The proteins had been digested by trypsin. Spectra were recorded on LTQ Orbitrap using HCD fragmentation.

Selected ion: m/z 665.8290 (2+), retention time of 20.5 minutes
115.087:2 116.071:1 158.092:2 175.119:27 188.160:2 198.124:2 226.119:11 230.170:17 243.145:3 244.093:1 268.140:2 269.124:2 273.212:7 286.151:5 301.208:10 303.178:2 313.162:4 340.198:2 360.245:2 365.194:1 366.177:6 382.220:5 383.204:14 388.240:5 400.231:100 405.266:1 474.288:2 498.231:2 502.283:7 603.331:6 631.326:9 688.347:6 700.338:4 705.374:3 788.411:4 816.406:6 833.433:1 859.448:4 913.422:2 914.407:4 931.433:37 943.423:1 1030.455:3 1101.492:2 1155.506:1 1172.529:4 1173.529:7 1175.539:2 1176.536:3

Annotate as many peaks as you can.
y1-NH3 at 158.092 | y1 at 175.119 | int(PQ-CO) at 198.124 | int(PQ) at 226.119 | cleaved tag at 230.170 | int(NE) at 244.093 | a1 at 273.212 | y2-NH3 at 286.151 | b1 at 301.208 | y2 at 303.178 | a2 at 360.245 | y3-H2O at 382.220 | y3-NH3 at 383.204 | b2 at 388.240 | y3 at 400.231 | a3 at 474.288 | y4-NH3 at 498.231 | b3 at 502.283 | a4 at 603.331 | b4 at 631.326 | b5 at 688.347 | y6 at 700.338 | a6 at 788.411 | b6 at 816.406 | b7-H2O at 913.422 | b7-NH3 at 914.407 | b7 at 931.433 | y8 at 943.423 | y9 at 1030.455

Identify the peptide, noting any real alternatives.
[TMT6plex]-ASNEGQDPQR
Posterior probability: 0.99

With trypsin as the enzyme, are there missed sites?
There are none.

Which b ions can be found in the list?
b1, b2, b3, b4, b5, b6 and b7.

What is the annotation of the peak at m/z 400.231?
m/z 400.231 represents y3, namely the last 3 residues (PQR), charge 1+.

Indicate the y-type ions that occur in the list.
y1, y2, y3, y6, y8 and y9.